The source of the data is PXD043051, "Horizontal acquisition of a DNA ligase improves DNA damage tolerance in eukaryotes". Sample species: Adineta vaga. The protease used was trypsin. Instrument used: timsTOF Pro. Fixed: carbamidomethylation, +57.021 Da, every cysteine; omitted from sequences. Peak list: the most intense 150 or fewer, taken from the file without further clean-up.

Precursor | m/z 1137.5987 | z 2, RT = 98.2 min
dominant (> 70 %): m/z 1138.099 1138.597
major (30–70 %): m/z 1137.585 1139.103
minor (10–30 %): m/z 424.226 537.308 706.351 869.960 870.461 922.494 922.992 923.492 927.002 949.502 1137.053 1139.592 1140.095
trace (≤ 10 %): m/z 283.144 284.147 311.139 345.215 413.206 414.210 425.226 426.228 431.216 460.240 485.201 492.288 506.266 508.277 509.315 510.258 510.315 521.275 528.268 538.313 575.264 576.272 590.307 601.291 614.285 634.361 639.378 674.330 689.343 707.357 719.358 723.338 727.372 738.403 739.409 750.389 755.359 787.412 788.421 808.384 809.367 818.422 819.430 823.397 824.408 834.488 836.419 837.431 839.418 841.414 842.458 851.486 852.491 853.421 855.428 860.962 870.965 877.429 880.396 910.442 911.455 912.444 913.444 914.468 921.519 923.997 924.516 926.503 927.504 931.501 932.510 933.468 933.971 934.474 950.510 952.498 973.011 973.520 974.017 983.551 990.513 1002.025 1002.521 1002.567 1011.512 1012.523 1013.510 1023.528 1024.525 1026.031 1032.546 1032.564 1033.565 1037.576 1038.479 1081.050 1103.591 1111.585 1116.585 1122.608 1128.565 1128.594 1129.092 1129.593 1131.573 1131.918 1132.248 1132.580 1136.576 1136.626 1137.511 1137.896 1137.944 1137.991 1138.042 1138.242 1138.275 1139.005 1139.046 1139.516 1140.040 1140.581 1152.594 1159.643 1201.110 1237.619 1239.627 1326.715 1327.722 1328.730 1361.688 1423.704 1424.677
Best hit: ITDTPPILWDVLGFPGSFGNK [99%]
Modified residues: none; Chemical formula: C108H160N24O30; Explained intensity: 19%; Bond coverage: 12 of 20; Protein match: Carboxypeptidase (EDS130_LOCUS41902, A0A813YDE1); Protein positions: 337-357; Neutral mass: 2273.183 Da; Residues whose order the peaks leave open: T2-D3, P6-I7, P15-K21
Marked peaks:
413.206 → b4-H2O+
431.216 → b4+
510.258 → b5-H2O+
528.268 → b5+
706.351 → y7+
707.357 → y7+ isotope
738.403 → b7+
739.409 → b7+ isotope
851.486 → b8+
852.491 → b8+ isotope
853.421 → y8+
910.442 → y9+
922.494 → y17++
922.992 → y17++ isotope
923.492 → y17++ 2nd isotope
923.997 → y17++ 3rd isotope
973.011 → y18++
973.520 → y18++ isotope
974.017 → y18++ 2nd isotope
1023.528 → y10+
1024.525 → y10+ isotope
1037.576 → b9+
1081.050 → y20++
1122.608 → y11+
1128.594 → precursor-H2O++
1129.092 → precursor-NH3++
1129.593 → precursor-NH3++ isotope
1152.594 → b10+
1237.619 → y12+
1423.704 → y13+
Probable second peptide in the scan: YFILPDSLPLDTLLVDDTPK, charge 2, m/z 1138.11; its peaks: b2+ 311.139, y3+ 345.215, b3+ 424.226, y4+ 460.240, b4+ 537.308, y5+ 575.264, b5+ 634.361, b7+ 836.419, b8+ 949.502, y10+ 1116.585, b10+ 1159.643, y12+ 1326.715